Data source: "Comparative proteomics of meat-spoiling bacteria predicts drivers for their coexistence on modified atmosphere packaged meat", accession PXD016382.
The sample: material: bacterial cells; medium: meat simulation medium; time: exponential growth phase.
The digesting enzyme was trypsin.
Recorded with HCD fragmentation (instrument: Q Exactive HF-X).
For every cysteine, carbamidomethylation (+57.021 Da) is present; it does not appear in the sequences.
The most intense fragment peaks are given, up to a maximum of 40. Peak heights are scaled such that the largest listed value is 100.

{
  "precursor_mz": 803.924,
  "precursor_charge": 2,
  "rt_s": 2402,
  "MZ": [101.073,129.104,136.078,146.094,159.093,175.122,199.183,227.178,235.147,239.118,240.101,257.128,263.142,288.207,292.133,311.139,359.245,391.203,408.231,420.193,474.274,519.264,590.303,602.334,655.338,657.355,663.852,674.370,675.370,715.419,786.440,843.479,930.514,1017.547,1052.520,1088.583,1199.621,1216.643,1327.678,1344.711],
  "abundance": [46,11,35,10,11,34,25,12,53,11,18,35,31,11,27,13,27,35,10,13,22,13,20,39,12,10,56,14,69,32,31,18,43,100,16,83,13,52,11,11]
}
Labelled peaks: 175.122 y(1) +R; 288.207 y(2) +I; 359.245 y(3) +A; 474.274 y(4) +D; 602.334 y(5) +Q; 715.419 y(6) +I; 843.479 y(7) +Q; 930.514 y(8) +S; 1017.547 y(9) +S; 1088.583 y(10) +A; 1216.643 y(11) +Q; 1344.711 y(12) +Q; 263.142 b(2) +VY; 391.203 b(3) +Q; 519.264 b(4) +Q; 590.303 b(5) +A; 1199.621 y(11)-NH3; 1327.678 y(12)-NH3; 663.852 y(12)-H2O^2+; 235.147 a(2); 257.128 int(QQ); 292.133 int(YQ); 420.193 int(YQQ); 101.073 Q immonium; 136.078 Y immonium
Candidate: VYQQASSQIQDAIR, probability 99%
PTMs: none
Molecular formula: C68H111N21O24